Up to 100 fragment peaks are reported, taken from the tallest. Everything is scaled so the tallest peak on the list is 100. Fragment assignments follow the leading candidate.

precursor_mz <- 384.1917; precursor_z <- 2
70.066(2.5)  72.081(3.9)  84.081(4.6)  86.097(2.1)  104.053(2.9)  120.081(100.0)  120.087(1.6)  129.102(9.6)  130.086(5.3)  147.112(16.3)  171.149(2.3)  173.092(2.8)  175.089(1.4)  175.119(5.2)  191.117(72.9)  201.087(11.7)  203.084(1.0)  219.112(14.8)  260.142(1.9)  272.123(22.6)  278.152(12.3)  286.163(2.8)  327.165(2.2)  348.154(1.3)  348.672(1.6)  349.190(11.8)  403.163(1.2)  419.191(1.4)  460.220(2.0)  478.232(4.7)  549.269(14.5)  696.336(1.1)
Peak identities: y1 = 147.11 | y2 = 278.15 | y3 = 349.19 | y4 = 478.23 | y5 = 549.27 | y6 = 696.34 | y6 2+ = 348.67 | b2 = 219.11 | b4 = 419.19 | y1-H2O = 129.10 | y1-NH3 = 130.09 | y2-H2O = 260.14 | y4-H2O = 460.22 | a2 = 191.12 | AE-CO internal = 173.09 | AM-CO internal = 175.09 | AE internal = 201.09 | AM internal = 203.08 | AEA internal = 272.12 | FAE internal = 348.15 | AEAM internal = 403.16 | immonium K-NH3 = 84.08 | immonium M = 104.05 | immonium F = 120.08
What it could be:
1) AFAEAMK: high
Modified residues: none | Calculated monoisotopic mass: 766.3684 Da | Species: Homo sapiens | Residues whose order the peaks leave open: none

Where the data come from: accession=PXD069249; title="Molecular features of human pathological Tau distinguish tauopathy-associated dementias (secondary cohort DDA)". The analysed material came from Homo sapiens. Recorded for this sample: material: brain tissue, Brodmann area 39; extract: sarkosyl-insoluble fraction; clinical group: corticobasal degeneration. Proteolysis was carried out with trypsin. Instrument: Q Exactive HF, HCD.